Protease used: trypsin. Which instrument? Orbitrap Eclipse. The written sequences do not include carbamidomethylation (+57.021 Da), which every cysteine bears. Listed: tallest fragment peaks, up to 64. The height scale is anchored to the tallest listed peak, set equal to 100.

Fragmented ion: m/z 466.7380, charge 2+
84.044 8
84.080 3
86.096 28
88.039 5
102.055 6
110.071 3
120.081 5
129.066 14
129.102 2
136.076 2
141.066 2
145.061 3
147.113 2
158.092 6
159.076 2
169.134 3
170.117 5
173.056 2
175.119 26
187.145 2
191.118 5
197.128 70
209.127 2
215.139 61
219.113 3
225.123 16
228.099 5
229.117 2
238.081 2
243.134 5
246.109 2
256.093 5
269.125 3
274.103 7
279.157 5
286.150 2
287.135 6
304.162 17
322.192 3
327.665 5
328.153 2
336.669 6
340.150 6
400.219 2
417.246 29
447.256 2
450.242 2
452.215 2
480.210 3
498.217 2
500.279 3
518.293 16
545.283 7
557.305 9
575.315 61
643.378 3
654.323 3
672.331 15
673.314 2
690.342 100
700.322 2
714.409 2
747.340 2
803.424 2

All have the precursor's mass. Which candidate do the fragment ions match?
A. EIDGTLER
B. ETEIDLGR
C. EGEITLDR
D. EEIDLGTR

EIDGTLER, labeled A.

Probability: 0.99
Peaks accounted for: {"690.342": "y6+", "575.315": "y5+", "215.139": "a2+", "417.246": "y3+", "86.096": "imm(L/I)", "175.119": "y1+", "304.162": "y2+", "518.293": "y4+", "225.123": "b2-H2O+", "672.331": "y6-H2O+", "557.305": "y5-H2O+", "84.044": "imm(E-H2O)", "274.103": "internal DGT", "340.150": "b3-H2O+", "102.055": "a1+", "158.092": "y1-NH3+", "336.669": "y6-H2O++", "287.135": "y2-NH3+", "243.134": "b2+", "256.093": "internal DGT-H2O", "88.039": "imm(D)", "279.157": "y5-H2O++", "500.279": "y4-H2O+", "145.061": "internal DG-CO", "673.314": "y6-NH3+", "159.076": "internal GT", "141.066": "internal GT-H2O", "803.424": "y7+", "173.056": "internal DG", "498.217": "b5-H2O+", "400.219": "y3-NH3+", "286.150": "y2-H2O+", "229.117": "internal ID"}